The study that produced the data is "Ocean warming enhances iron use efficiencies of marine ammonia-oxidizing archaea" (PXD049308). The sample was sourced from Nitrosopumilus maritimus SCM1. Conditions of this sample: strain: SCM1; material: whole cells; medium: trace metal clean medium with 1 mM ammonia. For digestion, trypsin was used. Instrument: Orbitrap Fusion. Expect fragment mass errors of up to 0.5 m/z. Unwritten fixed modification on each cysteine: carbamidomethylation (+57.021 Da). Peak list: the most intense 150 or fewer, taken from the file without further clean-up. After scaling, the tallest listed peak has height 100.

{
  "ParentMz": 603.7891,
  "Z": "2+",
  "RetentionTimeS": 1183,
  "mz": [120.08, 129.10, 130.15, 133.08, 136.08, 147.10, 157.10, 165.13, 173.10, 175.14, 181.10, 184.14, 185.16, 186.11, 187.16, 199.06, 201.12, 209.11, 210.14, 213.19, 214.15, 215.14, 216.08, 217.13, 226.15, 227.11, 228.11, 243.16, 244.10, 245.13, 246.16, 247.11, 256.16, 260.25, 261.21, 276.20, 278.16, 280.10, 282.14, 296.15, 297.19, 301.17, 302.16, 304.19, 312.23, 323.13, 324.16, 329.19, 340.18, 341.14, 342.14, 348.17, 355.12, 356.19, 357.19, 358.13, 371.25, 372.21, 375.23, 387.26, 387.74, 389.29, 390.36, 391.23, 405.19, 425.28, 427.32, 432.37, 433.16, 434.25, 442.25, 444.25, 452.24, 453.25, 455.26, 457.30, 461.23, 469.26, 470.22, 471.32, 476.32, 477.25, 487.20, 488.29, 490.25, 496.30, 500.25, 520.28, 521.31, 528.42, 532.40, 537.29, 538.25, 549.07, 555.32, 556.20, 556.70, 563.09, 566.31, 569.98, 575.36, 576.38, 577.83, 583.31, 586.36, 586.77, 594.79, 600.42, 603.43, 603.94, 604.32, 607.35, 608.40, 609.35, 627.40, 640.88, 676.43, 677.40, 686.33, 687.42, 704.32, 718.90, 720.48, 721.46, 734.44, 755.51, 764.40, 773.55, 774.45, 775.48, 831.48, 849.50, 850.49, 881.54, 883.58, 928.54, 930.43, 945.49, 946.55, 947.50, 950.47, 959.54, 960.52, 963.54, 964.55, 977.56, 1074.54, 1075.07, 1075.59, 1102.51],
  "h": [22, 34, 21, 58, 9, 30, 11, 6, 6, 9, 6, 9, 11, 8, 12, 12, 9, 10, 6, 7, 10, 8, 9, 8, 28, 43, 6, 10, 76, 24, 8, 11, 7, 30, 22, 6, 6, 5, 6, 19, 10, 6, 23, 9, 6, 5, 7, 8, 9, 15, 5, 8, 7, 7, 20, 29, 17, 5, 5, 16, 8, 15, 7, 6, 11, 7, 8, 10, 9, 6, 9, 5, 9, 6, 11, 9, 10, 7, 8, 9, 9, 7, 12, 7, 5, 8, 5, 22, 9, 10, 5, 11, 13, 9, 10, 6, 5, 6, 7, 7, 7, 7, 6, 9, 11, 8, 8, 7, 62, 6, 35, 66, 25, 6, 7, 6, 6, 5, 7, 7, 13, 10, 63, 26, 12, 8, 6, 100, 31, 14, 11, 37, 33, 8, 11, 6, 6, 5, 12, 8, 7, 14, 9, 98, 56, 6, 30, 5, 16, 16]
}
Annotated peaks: 147.10 y1 +K, 260.25 y2 +I, 389.29 y3 +E, 520.28 y4 +M, 607.35 y5 +S, 304.19 y5++, 720.48 y6 +L, 849.50 y7 +E, 425.28 y7++, 963.54 y8 +N, 244.10 b2 +DQ, 358.13 b3 +N, 487.20 b4 +E, 600.42 b5 +L, 129.10 y1-H2O, 243.16 y2-NH3, 371.25 y3-H2O, 831.48 y7-H2O, 945.49 y8-H2O, 1074.54 y9-NH3, 226.15 b2-H2O, 227.11 b2-NH3, 340.18 b3-H2O, 341.14 b3-NH3, 469.26 b4-H2O, 470.22 b4-NH3, 583.31 b5-NH3, 930.43 b8-NH3, 216.08 a2, 521.31 y4 M+1, 608.40 y5 M+1, 721.46 y6 M+1, 964.55 y8 M+1
Rank 1: DQNELSMEIK 0.99
Calculated mass: 1205.5598 Da
Bonds covered: 8 of 9
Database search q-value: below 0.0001
Taxon: Nitrosopumilus maritimus
Observed mass: 1205.564 Da